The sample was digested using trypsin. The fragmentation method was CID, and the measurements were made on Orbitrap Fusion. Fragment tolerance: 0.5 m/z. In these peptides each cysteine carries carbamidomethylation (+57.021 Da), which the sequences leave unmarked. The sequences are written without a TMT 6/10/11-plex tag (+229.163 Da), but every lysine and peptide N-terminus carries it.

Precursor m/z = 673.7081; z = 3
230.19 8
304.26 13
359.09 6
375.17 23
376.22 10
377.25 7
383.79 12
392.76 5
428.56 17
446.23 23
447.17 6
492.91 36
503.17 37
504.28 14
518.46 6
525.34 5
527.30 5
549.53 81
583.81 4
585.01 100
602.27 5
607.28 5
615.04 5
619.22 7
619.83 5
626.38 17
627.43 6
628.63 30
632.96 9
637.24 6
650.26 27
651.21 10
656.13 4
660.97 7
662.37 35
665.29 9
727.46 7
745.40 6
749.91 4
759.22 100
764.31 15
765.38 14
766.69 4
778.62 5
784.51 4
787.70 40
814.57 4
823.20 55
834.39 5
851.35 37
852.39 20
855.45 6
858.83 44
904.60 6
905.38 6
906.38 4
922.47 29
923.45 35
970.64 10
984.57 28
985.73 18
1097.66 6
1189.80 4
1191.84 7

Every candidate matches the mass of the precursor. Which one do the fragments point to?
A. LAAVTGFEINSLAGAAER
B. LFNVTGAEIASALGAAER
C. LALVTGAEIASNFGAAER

LALVTGAEIASNFGAAER, choice C. Matched fragment ions of the b and y series: 4 for A, 5 for B and 16 for C.

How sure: high, 99%
Assigned peaks:
y2	304.26
y3	375.17
y4	446.23
y5	503.17
y6	650.26
y7	764.31
y8	851.35
y9	922.47
y10^2+	518.46
b3	527.30
b4	626.38
b5	727.46
b6	784.51
b7	855.45
b8	984.57
b8^2+	492.91
b9	1097.66
b9^2+	549.53
b10^2+	585.01
b11^2+	628.63
b13^2+	759.22
b14^2+	787.70
b15^2+	823.20
b16^2+	858.83
b17^2+	923.45
y8-NH3	834.39
y9-NH3	905.38
b13-H2O^2+	749.91
y4 M+1	447.17
y5 M+1	504.28
b4 M+1	627.43
y6 M+1	651.21
y8 M+1	852.39
y9-NH3 M+1	906.38
b8 M+1	985.73